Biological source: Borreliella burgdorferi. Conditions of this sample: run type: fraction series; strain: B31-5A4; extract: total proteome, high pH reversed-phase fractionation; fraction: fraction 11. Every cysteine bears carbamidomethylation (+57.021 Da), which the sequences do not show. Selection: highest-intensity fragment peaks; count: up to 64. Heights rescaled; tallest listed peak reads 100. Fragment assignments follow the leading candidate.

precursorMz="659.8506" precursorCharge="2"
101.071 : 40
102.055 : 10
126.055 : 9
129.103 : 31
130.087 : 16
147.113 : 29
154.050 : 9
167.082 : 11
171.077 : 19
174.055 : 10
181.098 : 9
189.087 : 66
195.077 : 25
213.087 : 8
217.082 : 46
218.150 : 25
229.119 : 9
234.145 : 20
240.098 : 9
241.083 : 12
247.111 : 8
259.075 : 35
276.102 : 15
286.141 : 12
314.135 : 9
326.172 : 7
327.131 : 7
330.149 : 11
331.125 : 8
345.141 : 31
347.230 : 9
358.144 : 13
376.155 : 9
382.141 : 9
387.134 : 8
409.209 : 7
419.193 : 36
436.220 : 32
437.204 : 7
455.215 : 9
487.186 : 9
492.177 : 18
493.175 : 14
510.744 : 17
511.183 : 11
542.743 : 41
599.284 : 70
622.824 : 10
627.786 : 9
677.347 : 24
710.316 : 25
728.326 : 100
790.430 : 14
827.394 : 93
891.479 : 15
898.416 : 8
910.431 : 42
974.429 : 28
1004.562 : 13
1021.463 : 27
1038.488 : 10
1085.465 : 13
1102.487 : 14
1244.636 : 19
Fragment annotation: no ion series assigned
Suggested sequence: unassigned
Precursor neutral mass: 1317.687 Da